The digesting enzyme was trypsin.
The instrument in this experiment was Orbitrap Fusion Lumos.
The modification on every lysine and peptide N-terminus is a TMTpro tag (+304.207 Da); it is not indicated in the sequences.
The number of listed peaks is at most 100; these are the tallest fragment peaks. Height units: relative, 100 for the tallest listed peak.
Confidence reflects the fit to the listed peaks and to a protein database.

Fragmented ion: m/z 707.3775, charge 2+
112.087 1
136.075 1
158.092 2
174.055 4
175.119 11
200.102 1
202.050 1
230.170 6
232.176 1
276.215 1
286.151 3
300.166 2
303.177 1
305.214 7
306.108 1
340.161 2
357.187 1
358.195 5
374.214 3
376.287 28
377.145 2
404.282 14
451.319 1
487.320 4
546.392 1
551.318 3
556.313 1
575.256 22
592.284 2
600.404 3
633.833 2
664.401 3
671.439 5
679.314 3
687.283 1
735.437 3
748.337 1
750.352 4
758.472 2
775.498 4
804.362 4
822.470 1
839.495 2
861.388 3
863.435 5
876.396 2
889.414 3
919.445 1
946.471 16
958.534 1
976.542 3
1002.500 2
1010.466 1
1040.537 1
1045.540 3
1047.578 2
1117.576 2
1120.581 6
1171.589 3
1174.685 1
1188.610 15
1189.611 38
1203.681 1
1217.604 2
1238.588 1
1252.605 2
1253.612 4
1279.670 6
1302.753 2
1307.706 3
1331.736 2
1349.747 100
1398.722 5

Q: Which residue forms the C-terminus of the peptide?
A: R = arginine.

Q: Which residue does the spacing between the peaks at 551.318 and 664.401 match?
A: A gap of 113.083 fits leucine or isoleucine (L/I), residue mass 113.084.

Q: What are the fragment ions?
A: a1 = 376.287; y8-64 = 946.471; b1 = 404.282; y1 = 175.119; intact tag = 305.214; y7 = 863.435; y6 = 750.352; b2-64 = 487.320; b2 = 551.318; b3-64 = 600.404; b3 = 664.401; y2-18 = 286.151; y1-17 = 158.092; y8 = 1010.466; Imm-R-17 = 112.087

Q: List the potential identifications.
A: VM(ox)IHPDPER
Conf.: 0.95